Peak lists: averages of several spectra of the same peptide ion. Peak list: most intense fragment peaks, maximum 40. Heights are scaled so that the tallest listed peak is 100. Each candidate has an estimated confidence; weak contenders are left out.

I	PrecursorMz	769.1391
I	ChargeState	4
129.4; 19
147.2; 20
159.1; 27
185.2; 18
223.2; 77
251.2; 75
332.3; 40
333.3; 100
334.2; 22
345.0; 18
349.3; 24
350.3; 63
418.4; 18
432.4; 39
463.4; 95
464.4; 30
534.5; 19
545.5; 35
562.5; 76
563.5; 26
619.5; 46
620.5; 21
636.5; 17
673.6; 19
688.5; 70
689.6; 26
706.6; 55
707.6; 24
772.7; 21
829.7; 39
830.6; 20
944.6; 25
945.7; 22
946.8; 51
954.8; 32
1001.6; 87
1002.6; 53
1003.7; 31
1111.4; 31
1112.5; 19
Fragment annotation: 147.2: y1; 159.1: immonium W; 223.2: a2; 251.2: b2; 332.3: b3-H2O; 333.3: y2; 345.0: b7-H2O^2; 350.3: b3; 432.4: y3; 463.4: b4; 464.4: b4 isotope; 534.5: a5; 545.5: y4; 562.5: b5; 563.5: b5 isotope; 619.5: b6; 620.5: b6 isotope; 688.5: b7-H2O or b14-H2O^2; 706.6: b7; 707.6: b7 isotope; 772.7: y6 or y14^2; 829.7: y7; 830.6: y7 isotope; 944.6: y8; 946.8: y17^2; 1001.6: y9; 1002.6: y9 isotope; 1111.4: y21^2
Ranking:
1) HIVLVGSM[Oxidation]GGTNPNHPLNSMGN[Deamidated]GNILVWK (0.75)
2) HIVLVGSMGGTNPNHPLNSM[Oxidation]GN[Deamidated]GNILVWK (0.15)
3) HIVLVGSM[Oxidation]GGTNPNHPLNSMGNGN[Deamidated]ILVWK (0.10)
The site of the modification is ambiguous.

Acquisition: The biological material was derived from Zea mays. Fragmentation technique: HCD. The fragment scans are low resolution (about ±0.5 m/z).